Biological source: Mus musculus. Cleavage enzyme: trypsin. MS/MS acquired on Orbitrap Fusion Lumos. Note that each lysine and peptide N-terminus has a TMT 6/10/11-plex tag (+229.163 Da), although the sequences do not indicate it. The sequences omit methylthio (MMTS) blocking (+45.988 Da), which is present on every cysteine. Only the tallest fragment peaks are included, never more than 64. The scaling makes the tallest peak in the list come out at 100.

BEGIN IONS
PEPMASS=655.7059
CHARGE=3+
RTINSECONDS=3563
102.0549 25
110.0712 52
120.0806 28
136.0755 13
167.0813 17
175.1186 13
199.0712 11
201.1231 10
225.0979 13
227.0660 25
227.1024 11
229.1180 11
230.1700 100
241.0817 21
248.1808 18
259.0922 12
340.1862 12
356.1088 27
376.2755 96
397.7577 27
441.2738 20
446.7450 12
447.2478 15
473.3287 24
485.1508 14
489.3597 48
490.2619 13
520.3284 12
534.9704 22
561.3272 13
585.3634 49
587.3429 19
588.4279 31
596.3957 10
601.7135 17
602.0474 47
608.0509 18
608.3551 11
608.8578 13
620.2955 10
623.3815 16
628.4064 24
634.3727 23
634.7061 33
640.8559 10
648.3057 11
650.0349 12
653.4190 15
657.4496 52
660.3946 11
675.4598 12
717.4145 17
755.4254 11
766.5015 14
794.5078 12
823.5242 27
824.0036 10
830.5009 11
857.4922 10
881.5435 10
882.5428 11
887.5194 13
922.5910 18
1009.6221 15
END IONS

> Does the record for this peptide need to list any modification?
Affirmative: oxidation on M1 and phosphorylation on S11.

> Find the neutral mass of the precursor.
(m/z − 1.00728) × 3 = 1964.096 Da.

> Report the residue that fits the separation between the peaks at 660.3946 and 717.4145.
Observed 57.0199, residue mass 57.0215, matched to glycine (G).

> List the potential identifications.
M(+15.99)ALVGLGVSHS(+79.97)VLK
Match confidence: 99%

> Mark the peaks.
230.1700 intact tag
376.2755 y1+
657.4496 y4-H3PO4+
110.0712 H immonium
489.3597 y2+
634.7061 parent-CH4SO+++ M+1
588.4279 y3+
823.5242 b7-CH4SO+
397.7577 y5-H3PO4++
634.3727 parent-CH4SO+++
441.2738 y6-H3PO4++
922.5910 b8-CH4SO+
717.4145 b5+
1009.6221 b9-CH4SO+
653.4190 b5-CH4SO+
766.5015 b6-CH4SO+
561.3272 b3+
887.5194 b7+
490.2619 y6++
794.5078 y5-H3PO4+
650.0349 parent-NH3+++
446.7450 y5++
755.4254 y4+
830.5009 b6+
660.3946 b4+
882.5428 y6-H3PO4+ M+1
596.3957 b4-CH4SO+
881.5435 y6-H3PO4+

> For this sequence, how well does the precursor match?
Calculation gives m/z 655.7051, hence an error of +1.2 ppm.

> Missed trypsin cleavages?
Zero missed sites.